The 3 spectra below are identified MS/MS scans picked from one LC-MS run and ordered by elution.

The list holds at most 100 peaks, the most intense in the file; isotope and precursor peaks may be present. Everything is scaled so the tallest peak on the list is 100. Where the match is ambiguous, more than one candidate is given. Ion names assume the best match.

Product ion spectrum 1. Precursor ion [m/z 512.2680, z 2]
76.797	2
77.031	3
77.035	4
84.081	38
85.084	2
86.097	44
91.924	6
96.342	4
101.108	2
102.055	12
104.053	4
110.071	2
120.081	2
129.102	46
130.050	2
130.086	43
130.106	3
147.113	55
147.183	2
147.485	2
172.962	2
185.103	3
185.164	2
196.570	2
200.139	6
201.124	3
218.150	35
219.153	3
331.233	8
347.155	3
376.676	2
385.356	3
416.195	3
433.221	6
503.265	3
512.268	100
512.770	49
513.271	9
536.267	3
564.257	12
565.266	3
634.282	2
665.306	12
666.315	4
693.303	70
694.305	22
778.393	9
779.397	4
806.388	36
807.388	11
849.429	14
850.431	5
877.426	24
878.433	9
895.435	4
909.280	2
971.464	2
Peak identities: imm K-NH3 = 84.081 | imm K-NH3 M+1 = 85.084 | imm L/I = 86.097 | imm K = 101.108 | imm E = 102.055 | imm M = 104.053 | imm F = 120.081 | y1-H2O = 129.102 | y1-NH3 = 130.086 | y1-H2O M+1 = 130.106 | y1 = 147.113 | b1 = 185.103 | y2-H2O = 200.139 | y2-NH3 = 201.124 | y2 = 218.150 | y2 M+1 = 219.153 | y3 = 331.233 | b5^2+ = 347.155 | b3-NH3 = 416.195 | b3 = 433.221 | precursor-H2O^2+ = 503.265 | precursor^2+ = 512.268 | precursor^2+ M+1 = 512.770 | precursor^2+ M+2 = 513.271 | a4 = 536.267 | b4 = 564.257 | b4 M+1 = 565.266 | a5 = 665.306 | a5 M+1 = 666.315 | b5 = 693.303 | b5 M+1 = 694.305 | a6 = 778.393 | a6 M+1 = 779.397 | b6 = 806.388 | b6 M+1 = 807.388 | a7 = 849.429 | a7 M+1 = 850.431 | b7 = 877.426 | b7 M+1 = 878.433
Rank 1: (+27.99)-RFTMELAK - 0.85
Error: -0.4 ppm | Share of listed intensity explained: 94% | Precursor neutral mass: 1022.521 Da

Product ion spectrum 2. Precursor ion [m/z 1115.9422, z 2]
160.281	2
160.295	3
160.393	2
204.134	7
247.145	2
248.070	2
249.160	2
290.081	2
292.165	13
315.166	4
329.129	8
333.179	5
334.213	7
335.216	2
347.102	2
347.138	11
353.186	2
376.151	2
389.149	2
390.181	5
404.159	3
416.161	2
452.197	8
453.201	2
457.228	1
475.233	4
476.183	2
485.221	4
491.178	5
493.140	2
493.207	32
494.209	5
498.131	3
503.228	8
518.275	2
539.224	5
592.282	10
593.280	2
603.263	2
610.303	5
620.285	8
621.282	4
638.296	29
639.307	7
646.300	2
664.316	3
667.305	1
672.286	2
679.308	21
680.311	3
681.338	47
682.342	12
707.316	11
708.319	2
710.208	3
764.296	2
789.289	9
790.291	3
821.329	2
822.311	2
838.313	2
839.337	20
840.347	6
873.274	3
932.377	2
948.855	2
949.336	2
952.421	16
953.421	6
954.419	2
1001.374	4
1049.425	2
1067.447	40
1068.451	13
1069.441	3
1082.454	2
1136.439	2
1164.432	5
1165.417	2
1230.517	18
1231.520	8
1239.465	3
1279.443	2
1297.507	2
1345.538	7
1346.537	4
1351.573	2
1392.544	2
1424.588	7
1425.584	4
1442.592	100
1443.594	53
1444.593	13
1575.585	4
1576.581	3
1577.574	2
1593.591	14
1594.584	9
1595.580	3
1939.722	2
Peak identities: y2 = 204.134 | int C(+57.02)S = 248.070 | int C(+57.02)E = 290.081 | b2 = 292.165 | y3-H2O = 315.166 | int C(+57.02)SV-H2O = 329.129 | y3 = 333.179 | int C(+57.02)EG = 347.102 | int C(+57.02)SV = 347.138 | int PDY = 376.151 | int DLC(+57.02) = 389.149 | b3 = 452.197 | b3 M+1 = 453.201 | int KC(+57.02)SV = 475.233 | y4-NH3 = 476.183 | int PDYD = 491.178 | y4 = 493.207 | y4 M+1 = 494.209 | int C(+57.02)SVC(+47.98) = 498.131 | b4 = 539.224 | y5 = 592.282 | y5 M+1 = 593.280 | a5 = 610.303 | b5-H2O = 620.285 | b5 = 638.296 | y6 = 679.308 | y6 M+1 = 680.311 | int PDYDLC(+57.02) = 764.296 | b6 = 789.289 | b6 M+1 = 790.291 | y7-H2O = 821.329 | y7-NH3 = 822.311 | y14-NH3^2+ = 838.313 | y7 = 839.337 | y7 M+1 = 840.347 | y8 = 952.421 | y8 M+1 = 953.421 | y8 M+2 = 954.419 | b8 = 1001.374 | y9 = 1067.447 | y9 M+1 = 1068.451 | a9 = 1136.439 | b9 = 1164.432 | y10 = 1230.517 | y10 M+1 = 1231.520 | y11 = 1345.538 | y11 M+1 = 1346.537 | b11 = 1392.544 | y12-H2O = 1424.588 | y12-H2O M+1 = 1425.584 | y12 = 1442.592 | y12 M+1 = 1443.594 | y12 M+2 = 1444.593 | y13-H2O = 1575.585 | y13-H2O M+1 = 1576.581 | y13-H2O M+2 = 1577.574 | y13 = 1593.591 | y13 M+1 = 1594.584 | y13 M+2 = 1595.580 | y16 = 1939.722
Rank 1: YKC(+57.02)SVC(+47.98)PDYDLC(+57.02)SVC(+57.02)EGK - 0.90
Error: +0.5 ppm | Share of listed intensity explained: 78% | Precursor neutral mass: 2229.870 Da

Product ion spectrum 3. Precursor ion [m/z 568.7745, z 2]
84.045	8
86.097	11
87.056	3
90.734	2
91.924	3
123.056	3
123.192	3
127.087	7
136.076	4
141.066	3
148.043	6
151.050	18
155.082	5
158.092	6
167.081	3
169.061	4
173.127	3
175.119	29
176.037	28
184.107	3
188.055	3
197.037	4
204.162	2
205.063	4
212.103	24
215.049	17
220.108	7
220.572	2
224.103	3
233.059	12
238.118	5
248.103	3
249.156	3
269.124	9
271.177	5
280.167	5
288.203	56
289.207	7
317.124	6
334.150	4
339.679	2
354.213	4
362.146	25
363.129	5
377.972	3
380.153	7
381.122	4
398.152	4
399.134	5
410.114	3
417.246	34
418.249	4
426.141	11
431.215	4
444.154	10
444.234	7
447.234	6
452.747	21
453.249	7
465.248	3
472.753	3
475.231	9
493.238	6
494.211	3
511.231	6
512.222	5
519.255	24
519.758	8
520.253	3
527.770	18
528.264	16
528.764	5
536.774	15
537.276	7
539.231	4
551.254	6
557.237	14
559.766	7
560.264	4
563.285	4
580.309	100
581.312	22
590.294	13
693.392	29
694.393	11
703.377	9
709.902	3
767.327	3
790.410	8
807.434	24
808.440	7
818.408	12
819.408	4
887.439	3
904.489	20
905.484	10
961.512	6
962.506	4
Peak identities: imm E-H2O = 84.045 | imm L/I = 86.097 | imm N = 87.056 | int GP-CO = 127.087 | imm Y = 136.076 | a1 = 148.043 | int GP = 155.082 | y1-NH3 = 158.092 | b2-CH4SO = 169.061 | y1 = 175.119 | b1 = 176.037 | int PN-CO = 184.107 | a2 = 205.063 | int PN = 212.103 | b2-H2O = 215.049 | b2 = 233.059 | int GPN = 269.124 | y2-NH3 = 271.177 | y2 = 288.203 | y2 M+1 = 289.207 | b4-CH4SO = 380.153 | y3 = 417.246 | y3 M+1 = 418.249 | b4-H2O = 426.141 | b4 = 444.154 | y7-NH3^2+ = 444.234 | y7^2+ = 452.747 | y7^2+ M+1 = 453.249 | b5-CH4SO = 493.238 | precursor-CH4SO^2+ = 536.774 | precursor-CH4SO^2+ M+1 = 537.276 | b5-H2O = 539.231 | b5 = 557.237 | precursor-H2O^2+ = 559.766 | precursor-H2O^2+ M+1 = 560.264 | y4-NH3 = 563.285 | y4 = 580.309 | y4 M+1 = 581.312 | y5 = 693.392 | y5 M+1 = 694.393 | y6-NH3 = 790.410 | y6 = 807.434 | y6 M+1 = 808.440 | y7 = 904.489 | y7 M+1 = 905.484 | y8 = 961.512
Rank 1: (+27.99)-M(+15.99)GPNIYELR - 0.90
Error: +1.1 ppm | Share of listed intensity explained: 68% | Precursor neutral mass: 1135.534 Da

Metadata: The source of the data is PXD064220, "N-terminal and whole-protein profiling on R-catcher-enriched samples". Taxon: Homo sapiens. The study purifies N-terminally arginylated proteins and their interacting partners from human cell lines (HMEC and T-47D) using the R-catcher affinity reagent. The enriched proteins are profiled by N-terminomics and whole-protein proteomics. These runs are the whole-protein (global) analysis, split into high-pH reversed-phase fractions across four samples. The sample: material: cell line lysate, R-catcher-enriched proteins; treatment: R-catcher pull-down (N-terminal arginylation binder); extract: whole-protein tryptic digest, high-pH RPLC fractionated; fraction: high-pH fraction 04. The digest was prepared with trypsin. Fragmentation was carried out by HCD, with Q Exactive as the instrument.